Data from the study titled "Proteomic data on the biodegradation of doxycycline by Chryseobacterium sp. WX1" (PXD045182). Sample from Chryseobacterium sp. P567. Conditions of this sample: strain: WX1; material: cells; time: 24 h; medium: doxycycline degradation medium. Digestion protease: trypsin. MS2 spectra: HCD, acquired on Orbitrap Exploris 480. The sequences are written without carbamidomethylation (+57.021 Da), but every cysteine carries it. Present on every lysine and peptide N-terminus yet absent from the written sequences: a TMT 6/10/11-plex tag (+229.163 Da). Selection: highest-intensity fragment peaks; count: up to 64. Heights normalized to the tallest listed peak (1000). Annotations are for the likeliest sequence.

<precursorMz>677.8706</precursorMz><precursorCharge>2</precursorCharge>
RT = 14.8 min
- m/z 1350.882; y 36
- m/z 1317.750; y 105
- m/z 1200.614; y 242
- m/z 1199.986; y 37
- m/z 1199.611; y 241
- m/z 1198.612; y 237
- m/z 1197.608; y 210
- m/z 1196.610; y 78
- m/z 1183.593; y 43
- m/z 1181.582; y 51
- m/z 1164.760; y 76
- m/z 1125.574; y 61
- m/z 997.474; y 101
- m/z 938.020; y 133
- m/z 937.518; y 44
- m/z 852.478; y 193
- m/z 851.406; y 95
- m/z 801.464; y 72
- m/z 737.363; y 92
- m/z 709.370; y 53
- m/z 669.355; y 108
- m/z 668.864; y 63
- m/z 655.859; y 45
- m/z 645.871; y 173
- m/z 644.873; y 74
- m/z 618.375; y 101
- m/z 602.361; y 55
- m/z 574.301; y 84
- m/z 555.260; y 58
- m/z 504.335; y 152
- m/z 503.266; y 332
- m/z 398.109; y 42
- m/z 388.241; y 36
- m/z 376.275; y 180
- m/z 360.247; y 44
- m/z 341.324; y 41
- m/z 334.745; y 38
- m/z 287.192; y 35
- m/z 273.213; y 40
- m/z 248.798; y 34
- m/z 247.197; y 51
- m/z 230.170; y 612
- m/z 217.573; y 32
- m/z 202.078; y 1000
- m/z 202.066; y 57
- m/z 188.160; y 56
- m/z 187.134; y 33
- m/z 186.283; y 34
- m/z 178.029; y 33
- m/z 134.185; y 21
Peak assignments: 376.275 -> y(1); 504.335 -> y(2); 618.375 -> y(3); 852.478 -> y(5); 388.241 -> b(2); 503.266 -> b(3); 574.301 -> b(4); 737.363 -> b(5); 851.406 -> b(6); 273.213 -> a(1); 360.247 -> a(2); 709.370 -> a(5); 668.864 -> parent-H2O++; 669.355 -> parent-NH3++; 230.170 -> intact tag
Possible peptides: {"ASDAYNQK": "toss-up, 45%", "GTDAYNQK": "long shot, 35%"}
The fragments do not clearly separate these candidates.